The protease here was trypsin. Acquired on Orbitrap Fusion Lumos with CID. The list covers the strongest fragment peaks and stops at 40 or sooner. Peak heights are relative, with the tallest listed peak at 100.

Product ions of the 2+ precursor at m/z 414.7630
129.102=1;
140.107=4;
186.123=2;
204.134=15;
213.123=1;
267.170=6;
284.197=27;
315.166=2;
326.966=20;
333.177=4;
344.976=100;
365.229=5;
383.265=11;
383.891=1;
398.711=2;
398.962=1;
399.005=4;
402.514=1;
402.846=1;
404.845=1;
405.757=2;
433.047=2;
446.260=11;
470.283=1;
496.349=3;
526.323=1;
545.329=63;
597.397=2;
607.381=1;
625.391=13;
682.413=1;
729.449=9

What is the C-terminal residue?
Lysine, written K.

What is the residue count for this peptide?
It has 7 residues.

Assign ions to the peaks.
545.329 y5, 284.197 b2, 204.134 y2, 625.391 b5, 446.260 y4, 383.265 b3, 729.449 y6, 267.170 b2-17, 365.229 y6^2+, 333.177 y3, 496.349 b4, 405.757 precursor-18^2+, 186.123 y2-18, 315.166 y3-18, 597.397 a5, 526.323 int. K[Propionyl]VLE, 129.102 y1-18, 607.381 b5-18, 682.413 b6

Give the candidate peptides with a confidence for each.
  VK[Propionyl]VLEGK	90%

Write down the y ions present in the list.
y2, y3, y4, y5 and y6.

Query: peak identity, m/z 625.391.
The signal at m/z 625.391 is annotated b5: the first 5 residues (VKVLE), charge 1+.

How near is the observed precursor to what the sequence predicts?
Calc. m/z 414.7631, error -0.2 ppm.

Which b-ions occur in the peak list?
b2, b3, b4, b5 and b6.